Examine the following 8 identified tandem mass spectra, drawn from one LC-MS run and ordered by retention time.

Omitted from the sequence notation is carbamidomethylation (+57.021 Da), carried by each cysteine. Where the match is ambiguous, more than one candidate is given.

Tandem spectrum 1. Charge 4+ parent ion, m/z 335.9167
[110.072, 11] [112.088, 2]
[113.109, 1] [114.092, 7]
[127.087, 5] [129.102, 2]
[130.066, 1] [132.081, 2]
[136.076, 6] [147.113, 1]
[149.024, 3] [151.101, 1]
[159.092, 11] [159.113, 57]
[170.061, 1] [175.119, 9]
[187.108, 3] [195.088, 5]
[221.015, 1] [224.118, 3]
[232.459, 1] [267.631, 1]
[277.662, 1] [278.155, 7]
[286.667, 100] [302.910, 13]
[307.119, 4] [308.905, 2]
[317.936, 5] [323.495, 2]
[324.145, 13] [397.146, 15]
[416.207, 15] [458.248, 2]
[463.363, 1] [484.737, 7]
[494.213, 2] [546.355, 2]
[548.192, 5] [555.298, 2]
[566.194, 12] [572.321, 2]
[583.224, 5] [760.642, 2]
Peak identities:
y1	175.119
y5	572.321
y5^2	286.667
y8^2	416.207
y9^2	484.737
y9^3	323.495
b2	187.108
y4-NH3	458.248
y5-NH3	555.298
y5-H2O^2	277.662
y5-NH3^2	278.155
a2	159.113
int(HG)	195.088
int(WH)	324.145
int(HGSD)	397.146
imm H	110.072
imm R-NH3	112.088
imm W	159.092
Proposed peptide: SVWHGSDPSGRR
P(correct): 90%
PTMs: none
Precursor mass error: -0.3 ppm

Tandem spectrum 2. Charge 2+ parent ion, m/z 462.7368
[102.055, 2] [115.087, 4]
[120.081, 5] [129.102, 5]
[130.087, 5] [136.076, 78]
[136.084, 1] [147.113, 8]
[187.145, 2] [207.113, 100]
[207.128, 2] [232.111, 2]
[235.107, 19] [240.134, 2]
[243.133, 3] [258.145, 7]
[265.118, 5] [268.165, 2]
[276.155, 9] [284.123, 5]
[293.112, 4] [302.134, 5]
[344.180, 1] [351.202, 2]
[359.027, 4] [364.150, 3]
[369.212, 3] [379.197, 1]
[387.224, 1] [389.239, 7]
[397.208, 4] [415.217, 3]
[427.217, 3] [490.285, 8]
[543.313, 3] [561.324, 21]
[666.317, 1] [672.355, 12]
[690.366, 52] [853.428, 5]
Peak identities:
y1	147.113
y2	276.155
y3	389.239
y4	490.285
y5	561.324
y6	690.366
y7	853.428
y7^2	427.217
b2	235.107
b3	364.150
y1-H2O	129.102
y1-NH3	130.087
y2-H2O	258.145
y5-H2O	543.313
y6-H2O	672.355
a2	207.113
int(LE)	243.133
int(YE-CO)	265.118
int(EAT-H2O)	284.123
int(YE)	293.112
int(EAT)	302.134
int(TLE)	344.180
int(EATL)	415.217
imm E	102.055
imm Y	136.076
Proposed peptide: AYEATLEK
P(correct): 99%
PTMs: none
Precursor mass error: -1.0 ppm

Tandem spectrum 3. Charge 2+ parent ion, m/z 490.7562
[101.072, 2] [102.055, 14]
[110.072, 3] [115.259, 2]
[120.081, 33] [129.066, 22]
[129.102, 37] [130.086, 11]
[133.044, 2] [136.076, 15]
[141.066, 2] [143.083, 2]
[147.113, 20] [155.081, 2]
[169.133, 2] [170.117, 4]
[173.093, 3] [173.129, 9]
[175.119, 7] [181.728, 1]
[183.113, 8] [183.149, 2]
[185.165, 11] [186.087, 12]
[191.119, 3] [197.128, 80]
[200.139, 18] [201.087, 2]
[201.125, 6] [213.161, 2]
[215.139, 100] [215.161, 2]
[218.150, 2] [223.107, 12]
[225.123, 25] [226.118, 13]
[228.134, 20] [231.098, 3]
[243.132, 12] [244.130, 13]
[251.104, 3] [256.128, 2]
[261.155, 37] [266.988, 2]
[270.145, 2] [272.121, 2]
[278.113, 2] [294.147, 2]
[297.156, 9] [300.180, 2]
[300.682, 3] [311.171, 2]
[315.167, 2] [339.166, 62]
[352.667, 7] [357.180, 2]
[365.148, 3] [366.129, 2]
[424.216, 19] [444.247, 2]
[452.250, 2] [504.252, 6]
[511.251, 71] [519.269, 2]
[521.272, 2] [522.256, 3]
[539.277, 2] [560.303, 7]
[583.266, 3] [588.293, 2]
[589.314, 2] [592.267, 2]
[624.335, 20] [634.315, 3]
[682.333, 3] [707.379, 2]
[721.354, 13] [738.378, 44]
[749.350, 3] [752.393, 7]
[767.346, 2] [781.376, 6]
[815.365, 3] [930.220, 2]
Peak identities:
y1	147.113
y2	261.155
y3	424.216
y4	511.251
y4^2	256.128
y5	624.335
y6	738.378
b2	243.132
b3	357.180
y1-H2O	129.102
y1-NH3	130.086
y2-NH3	244.130
y6-NH3	721.354
b2-H2O	225.123
b3-H2O	339.166
b4-H2O	452.250
b5-H2O	539.277
a1	102.055
a2	215.139
int(LS-CO)	173.129
int(LS-H2O)	183.113
int(IN-CO)	200.139
int(LS)	201.125
int(SY-CO)	223.107
int(IN)	228.134
int(SY)	251.104
int(YN)	278.113
int(NLS-H2O)	297.156
int(NLS)	315.167
int(SYN)	365.148
imm Y	136.076
Proposed peptide: EINLSYNK
P(correct): 99%
PTMs: none
Precursor mass error: +0.4 ppm

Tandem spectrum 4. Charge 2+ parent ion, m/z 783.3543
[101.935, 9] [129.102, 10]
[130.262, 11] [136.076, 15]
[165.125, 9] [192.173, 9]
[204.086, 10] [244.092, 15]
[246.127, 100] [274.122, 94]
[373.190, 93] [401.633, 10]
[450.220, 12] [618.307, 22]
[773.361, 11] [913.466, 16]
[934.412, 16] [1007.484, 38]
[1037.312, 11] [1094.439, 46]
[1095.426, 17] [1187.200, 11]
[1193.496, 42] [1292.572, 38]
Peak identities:
y4	450.220
y6	618.307
y9	934.412
y10	1094.439
y11	1193.496
y12	1292.572
b2	274.122
b3	373.190
y1-H2O	129.102
a2	246.127
Proposed peptide: CLVVCDSNPATDSK
P(correct): 90%
PTMs: only the fixed ones
Precursor mass error: +5.0 ppm

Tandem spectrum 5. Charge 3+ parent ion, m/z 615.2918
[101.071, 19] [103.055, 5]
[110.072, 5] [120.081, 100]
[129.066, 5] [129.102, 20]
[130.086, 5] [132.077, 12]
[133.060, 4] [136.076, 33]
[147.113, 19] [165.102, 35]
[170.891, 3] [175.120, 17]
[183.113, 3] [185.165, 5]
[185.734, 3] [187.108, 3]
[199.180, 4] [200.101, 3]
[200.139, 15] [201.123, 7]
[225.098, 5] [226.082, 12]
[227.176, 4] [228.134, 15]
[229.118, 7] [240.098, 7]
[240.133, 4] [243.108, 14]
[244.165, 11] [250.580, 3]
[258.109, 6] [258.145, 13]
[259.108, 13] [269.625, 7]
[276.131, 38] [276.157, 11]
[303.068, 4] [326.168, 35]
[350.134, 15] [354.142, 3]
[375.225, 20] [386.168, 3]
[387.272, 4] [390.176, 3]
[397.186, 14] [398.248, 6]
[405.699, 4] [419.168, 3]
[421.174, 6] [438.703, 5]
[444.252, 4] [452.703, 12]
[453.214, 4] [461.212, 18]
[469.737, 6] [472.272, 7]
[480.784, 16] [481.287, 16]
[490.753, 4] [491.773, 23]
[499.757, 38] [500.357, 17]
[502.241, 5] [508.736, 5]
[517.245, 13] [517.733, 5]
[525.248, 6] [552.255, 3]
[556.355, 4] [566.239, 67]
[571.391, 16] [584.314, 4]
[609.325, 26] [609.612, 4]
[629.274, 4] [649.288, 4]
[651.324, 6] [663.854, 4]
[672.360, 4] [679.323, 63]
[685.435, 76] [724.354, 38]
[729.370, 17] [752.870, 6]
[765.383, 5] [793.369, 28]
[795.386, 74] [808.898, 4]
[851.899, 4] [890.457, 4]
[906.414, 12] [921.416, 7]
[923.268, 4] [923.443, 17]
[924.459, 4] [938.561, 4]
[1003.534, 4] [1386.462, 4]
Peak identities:
y1	147.113
y2	276.157
y3	375.225
y5	609.325
y6	724.354
y7	795.386
y8	923.443
b3	419.168
b4	566.239
b5	679.323
b6	793.369
b6^2	397.186
b7	921.416
b7^2	461.212
b8^2	525.248
y1-H2O	129.102
y1-NH3	130.086
y2-H2O	258.145
y8-NH3	906.414
y8-H2O^2	453.214
y9-H2O^2	517.245
y9-NH3^2	517.733
b4-CH4SO	502.241
b6-CH4SO	729.370
b7-NH3^2	452.703
b9-NH3^2	552.255
a5	651.324
p-NH3^3	609.612
int(QA)	200.101
int(IN-CO)	200.139
int(VE-CO)	201.123
int(IN)	228.134
int(VE)	229.118
int(NQ)	243.108
int(ADA)	258.109
int(DAY)	350.134
int(QADA)	386.168
int(ADAY)	421.174
imm Q	101.071
imm F	120.081
imm Y	136.076
Proposed peptide: M[Oxidation]RDFINQQADAYVEK
P(correct): 99%
PTMs: oxidation on M1
Precursor mass error: -1.9 ppm

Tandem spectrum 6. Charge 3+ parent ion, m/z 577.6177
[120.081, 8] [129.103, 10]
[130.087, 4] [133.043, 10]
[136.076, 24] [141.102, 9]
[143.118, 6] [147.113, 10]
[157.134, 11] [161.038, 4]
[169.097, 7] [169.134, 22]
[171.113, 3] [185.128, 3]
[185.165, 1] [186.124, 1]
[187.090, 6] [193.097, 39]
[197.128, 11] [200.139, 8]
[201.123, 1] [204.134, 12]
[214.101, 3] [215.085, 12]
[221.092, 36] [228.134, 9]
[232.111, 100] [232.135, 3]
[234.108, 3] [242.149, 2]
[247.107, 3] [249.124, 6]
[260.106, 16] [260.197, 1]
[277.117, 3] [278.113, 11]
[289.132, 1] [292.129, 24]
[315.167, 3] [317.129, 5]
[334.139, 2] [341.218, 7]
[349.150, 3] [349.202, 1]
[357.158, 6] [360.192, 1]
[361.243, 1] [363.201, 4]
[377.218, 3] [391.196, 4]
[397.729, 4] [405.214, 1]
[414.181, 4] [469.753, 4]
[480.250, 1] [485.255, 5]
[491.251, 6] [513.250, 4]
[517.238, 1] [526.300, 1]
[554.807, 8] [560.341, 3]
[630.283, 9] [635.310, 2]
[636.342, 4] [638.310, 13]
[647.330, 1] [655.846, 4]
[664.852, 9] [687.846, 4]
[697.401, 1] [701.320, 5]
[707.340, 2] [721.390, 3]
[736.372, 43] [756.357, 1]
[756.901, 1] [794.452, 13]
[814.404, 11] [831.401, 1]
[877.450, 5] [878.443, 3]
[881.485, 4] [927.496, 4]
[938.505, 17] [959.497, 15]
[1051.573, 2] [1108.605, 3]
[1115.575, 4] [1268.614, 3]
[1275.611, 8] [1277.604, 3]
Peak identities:
y1	147.113
y2	204.134
y4	480.250
y8	959.497
y10	1115.575
y11	1275.611
y11^2	638.310
y12^2	687.846
y13^2	736.372
y13^3	491.251
b2	260.106
b3	357.158
b9^2	513.250
y1-H2O	129.103
y1-NH3	130.087
y2-H2O	186.124
y3-H2O	315.167
a1	133.043
a2	232.111
int(VCG)	317.129
int(FEG)	334.139
int(PVCG)	414.181
imm F	120.081
Proposed peptide: CVPVCGVPREPFEGK
P(correct): 99%
PTMs: only the fixed ones
Precursor mass error: +1.9 ppm
Apparently also in the isolation window: GYAIGYGIGSPHAQTIK [z=3] - b2 221.092, y2 260.197, b3 292.129, y3 361.243, b4 405.214, y5 560.341, y6 697.401, y7 794.452, y8 881.485, y9 938.505, y11 1108.605

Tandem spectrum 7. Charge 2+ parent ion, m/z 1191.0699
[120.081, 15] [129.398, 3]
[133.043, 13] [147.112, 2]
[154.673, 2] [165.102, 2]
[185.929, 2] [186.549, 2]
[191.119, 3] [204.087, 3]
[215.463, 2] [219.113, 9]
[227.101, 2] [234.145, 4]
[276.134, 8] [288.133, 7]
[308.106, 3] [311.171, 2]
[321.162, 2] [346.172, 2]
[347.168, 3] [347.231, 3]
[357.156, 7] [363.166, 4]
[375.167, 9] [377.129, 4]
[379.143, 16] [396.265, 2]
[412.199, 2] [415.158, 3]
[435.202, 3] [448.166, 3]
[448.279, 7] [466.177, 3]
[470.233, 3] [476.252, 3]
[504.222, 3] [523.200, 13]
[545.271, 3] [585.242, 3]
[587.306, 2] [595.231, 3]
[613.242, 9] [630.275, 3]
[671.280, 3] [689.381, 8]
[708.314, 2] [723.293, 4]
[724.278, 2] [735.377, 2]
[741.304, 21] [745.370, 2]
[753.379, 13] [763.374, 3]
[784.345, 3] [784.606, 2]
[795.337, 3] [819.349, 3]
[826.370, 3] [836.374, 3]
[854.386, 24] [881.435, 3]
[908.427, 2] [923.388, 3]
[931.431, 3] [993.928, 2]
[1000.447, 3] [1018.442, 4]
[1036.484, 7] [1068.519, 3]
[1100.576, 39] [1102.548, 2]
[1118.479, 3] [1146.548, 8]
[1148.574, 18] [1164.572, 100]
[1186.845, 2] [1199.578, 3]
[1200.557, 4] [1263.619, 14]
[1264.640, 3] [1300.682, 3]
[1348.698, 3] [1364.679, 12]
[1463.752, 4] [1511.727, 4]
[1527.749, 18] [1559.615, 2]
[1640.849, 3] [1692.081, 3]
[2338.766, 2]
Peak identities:
y1	147.112
y2	234.145
y3	347.231
y4	448.279
y7	753.379
y8	881.435
y10	1164.572
y11	1263.619
y12	1364.679
y13	1527.749
y14	1640.849
b2	219.113
b3	379.143
b4	466.177
b5	613.242
b6	741.304
b7	854.386
b9	1118.479
y7-CH4SO	689.381
y7-H2O	735.377
y10-CH4SO	1100.576
y10-H2O	1146.548
y12-CH4SO	1300.682
y13-CH4SO	1463.752
b4-H2O	448.166
b5-H2O	595.231
b6-H2O	723.293
b6-NH3	724.278
b7-H2O	836.374
b10-H2O	1199.578
b10-NH3	1200.557
a2	191.119
int(FQ)	276.134
int(FC)	308.106
int(SFQ)	363.166
int(PWQ)	412.199
int(SFQI)	476.252
int(CSFQ)	523.200
imm F	120.081
imm C(cam)	133.043
Proposed peptide: AFCSFQIYTVPWQGTM[Oxidation]TLSK
P(correct): 99%
PTMs: oxidation on M16
Precursor mass error: +0.9 ppm

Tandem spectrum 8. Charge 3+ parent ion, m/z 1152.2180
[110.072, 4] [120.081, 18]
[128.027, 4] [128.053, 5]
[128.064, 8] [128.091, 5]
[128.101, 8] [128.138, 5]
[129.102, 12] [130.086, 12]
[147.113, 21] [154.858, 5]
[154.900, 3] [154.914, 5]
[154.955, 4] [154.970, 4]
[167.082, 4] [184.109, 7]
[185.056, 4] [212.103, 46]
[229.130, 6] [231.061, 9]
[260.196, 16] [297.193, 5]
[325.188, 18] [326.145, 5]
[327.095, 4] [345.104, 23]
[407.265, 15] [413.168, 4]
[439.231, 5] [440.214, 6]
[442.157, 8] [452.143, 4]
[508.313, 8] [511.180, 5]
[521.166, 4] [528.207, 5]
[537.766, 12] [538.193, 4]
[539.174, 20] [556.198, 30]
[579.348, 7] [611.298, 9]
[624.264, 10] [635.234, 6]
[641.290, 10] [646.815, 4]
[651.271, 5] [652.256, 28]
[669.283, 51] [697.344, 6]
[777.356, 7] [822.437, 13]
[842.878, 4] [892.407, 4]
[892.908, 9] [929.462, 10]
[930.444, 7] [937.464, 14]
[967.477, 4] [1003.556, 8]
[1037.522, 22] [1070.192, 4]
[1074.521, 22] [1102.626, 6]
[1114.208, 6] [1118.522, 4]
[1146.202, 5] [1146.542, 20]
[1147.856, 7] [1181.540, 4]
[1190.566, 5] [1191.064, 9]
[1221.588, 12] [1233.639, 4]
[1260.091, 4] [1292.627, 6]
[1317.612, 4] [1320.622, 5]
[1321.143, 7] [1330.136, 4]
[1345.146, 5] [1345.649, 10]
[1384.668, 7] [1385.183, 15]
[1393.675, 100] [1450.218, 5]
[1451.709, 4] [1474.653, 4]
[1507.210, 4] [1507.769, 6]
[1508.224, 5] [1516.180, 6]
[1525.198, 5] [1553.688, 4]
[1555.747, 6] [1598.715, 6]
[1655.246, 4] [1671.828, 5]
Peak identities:
y1	147.113
y2	260.196
y3	407.265
y4	508.313
y5	579.348
y7	822.437
y8	937.464
y9	1074.521
y9^2	537.766
y10	1221.588
y10^2	611.298
y11	1292.627
y11^2	646.815
y12	1393.675
y12^2	697.344
y13	1553.688
y13^2	777.356
y14^2	842.878
y15^2	892.407
y20^2	1190.566
y23^2	1345.146
y25^2	1450.218
y27^3	1037.522
b2	231.061
b3	345.104
b4	442.157
b5	556.198
b6	669.283
b15	1671.828
b21^2	1191.064
y1-H2O	129.102
y1-NH3	130.086
y20-H2O^2	1181.540
y24-H2O^2	1384.668
y24-NH3^2	1385.183
b3-H2O	327.095
b5-H2O	538.193
b5-NH3	539.174
b6-H2O	651.271
b6-NH3	652.256
b27-NH3^2	1516.180
a5	528.207
a6	641.290
p-H2O^3	1146.202
p-NH3^3	1146.542
int(NP-CO)	184.109
int(NP)	212.103
int(PNL)	325.188
int(NPN)	326.145
int(NPNL)	439.231
imm H	110.072
imm F	120.081
y15^2 isotope	892.908
y23^2 isotope	1345.649
Proposed peptide: DDNPNLPPLVRPEVDVMCTAFHDNEATFLK
P(correct): 99%
PTMs: only the fixed ones
Precursor mass error: -0.3 ppm

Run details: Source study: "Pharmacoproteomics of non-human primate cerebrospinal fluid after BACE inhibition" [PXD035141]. The biological material was derived from Macaca mulatta. Experimental condition: material: cerebrospinal fluid. The protease used was trypsin. The spectra come from Q Exactive, and fragmentation was by HCD.